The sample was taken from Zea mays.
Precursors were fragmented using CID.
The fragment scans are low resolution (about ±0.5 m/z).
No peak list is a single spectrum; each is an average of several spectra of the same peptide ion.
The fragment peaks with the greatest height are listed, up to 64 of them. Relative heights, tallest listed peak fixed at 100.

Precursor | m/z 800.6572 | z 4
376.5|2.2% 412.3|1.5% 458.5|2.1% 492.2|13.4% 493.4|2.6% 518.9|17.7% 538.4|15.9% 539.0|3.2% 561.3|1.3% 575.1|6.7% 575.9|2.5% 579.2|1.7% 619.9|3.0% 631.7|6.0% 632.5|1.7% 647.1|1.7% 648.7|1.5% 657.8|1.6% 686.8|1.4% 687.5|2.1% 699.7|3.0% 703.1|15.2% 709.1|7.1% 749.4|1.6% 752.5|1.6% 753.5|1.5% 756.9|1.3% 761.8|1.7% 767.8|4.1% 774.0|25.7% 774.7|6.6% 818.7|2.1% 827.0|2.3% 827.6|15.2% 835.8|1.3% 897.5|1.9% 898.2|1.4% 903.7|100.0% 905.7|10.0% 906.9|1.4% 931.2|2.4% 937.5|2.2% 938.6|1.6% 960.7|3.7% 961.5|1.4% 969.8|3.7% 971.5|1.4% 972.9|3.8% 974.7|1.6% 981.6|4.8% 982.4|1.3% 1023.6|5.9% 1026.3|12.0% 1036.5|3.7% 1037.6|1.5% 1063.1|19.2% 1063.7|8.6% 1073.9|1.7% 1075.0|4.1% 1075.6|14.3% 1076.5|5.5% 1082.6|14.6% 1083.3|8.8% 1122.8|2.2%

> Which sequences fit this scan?
  [TMT6plex]-AGC[Carbamidomethyl]YAANVIIQRPGC[Carbamidomethyl]TYPEK[TMT6plex]PDFN (99%)

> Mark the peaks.
492.2 (y4); 1075.6 (y7 +PEK[TMT6plex]); 538.4 (y7++); 619.9 (y8++ +Y); 827.6 (y12++); 905.7 (y13++ +R); 1026.3 (y15++ +IQ); 1082.6 (y16++ +I); 937.5 (b7); 1036.5 (b8 +V); 518.9 (b8++); 774.0 (b12++); 931.2 (b15++ +PGC[Carbamidomethyl]); 981.6 (b16++ +T); 1063.1 (b17++ +Y); 903.7 (b20+++ +PEK[TMT6plex]); 493.4 (y4 M+1); 938.6 (b7 M+1); 1037.6 (b8 M+1); 1076.5 (y7 M+1)

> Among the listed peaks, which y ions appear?
y4, y7, y8, y12, y13, y15 and y16.